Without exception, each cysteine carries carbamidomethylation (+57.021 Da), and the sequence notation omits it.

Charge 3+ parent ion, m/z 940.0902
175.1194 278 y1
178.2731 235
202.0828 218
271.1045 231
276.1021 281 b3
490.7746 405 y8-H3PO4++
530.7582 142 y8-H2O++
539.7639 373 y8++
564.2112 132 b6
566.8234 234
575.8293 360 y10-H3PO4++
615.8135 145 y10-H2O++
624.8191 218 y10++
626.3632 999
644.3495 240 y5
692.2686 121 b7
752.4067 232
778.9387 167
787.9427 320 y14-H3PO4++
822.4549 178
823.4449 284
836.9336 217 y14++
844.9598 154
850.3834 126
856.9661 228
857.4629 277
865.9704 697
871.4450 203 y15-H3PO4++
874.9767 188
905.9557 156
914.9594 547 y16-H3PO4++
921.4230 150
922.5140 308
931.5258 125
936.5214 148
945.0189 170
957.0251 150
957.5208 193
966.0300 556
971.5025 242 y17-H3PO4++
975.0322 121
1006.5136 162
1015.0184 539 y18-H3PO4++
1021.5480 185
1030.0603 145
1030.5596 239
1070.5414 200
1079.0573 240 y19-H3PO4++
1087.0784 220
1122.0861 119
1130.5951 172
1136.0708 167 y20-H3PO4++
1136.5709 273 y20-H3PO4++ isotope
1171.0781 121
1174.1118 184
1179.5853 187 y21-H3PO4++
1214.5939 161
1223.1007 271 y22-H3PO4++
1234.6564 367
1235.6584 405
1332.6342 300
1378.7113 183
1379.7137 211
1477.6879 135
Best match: AGM[Oxidation]SSNQSISS[Phospho]PVLDAVPRT[Phospho]PSRER, probability 75% or AGM[Oxidation]SSNQSISS[Phospho]PVLDAVPRTPS[Phospho]RER, probability 20%
Precursor neutral mass: 2817.249 Da

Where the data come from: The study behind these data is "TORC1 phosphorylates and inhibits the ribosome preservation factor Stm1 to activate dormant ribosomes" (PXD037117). The study covers Saccharomyces cerevisiae and Homo sapiens. Recorded for this sample: extract: phosphopeptides (Fe(III)-IMAC enrichment). Source instrument: Orbitrap Fusion Lumos.